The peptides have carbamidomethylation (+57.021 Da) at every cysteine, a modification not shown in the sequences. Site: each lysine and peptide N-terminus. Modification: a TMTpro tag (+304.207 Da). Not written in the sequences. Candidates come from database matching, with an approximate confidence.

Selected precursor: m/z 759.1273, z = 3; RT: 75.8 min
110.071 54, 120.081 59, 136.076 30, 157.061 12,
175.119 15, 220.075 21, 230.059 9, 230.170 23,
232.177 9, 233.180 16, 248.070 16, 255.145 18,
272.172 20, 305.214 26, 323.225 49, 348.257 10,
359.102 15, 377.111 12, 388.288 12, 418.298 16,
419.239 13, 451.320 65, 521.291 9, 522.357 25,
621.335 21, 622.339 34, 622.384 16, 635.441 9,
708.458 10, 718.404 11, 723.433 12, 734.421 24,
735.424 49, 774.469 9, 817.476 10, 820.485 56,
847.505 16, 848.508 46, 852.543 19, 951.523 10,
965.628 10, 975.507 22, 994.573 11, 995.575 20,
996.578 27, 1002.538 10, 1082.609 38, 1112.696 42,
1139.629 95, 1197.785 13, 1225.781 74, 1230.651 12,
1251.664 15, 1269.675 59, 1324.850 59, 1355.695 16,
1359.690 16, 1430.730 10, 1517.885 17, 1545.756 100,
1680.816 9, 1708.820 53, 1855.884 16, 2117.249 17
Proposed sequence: KDIFLVMPTGGGK (confidence 99%)
Elemental formula: C86[13C]21H178N18[15N]6O26S
Monoisotopic mass: 2274.3591 Da
Precursor error: +0.4 ppm
Intensity explained: 28%
Cleavages seen: 9 of 12
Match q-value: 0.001
Annotation: [(1225.781, "b5"), (451.320, "y1"), (1324.850, "b6"), (120.081, "imm. F"), (820.485, "y6"), (1112.696, "b4"), (305.214, "tag ion"), (852.543, "b2"), (622.384, "y4"), (1197.785, "a5"), (723.433, "y5"), (965.628, "b3"), (951.523, "y7")]

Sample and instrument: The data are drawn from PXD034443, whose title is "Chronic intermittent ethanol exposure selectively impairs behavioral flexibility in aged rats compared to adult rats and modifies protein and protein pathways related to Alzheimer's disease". Origin (species): Rattus norvegicus. Experimental condition: material: hippocampus; time: aged (70 weeks old at start); tmt mix: ethanol gavage and water gavage rats; fraction: 22. Proteins were digested with trypsin. MS/MS acquired on Q Exactive HF.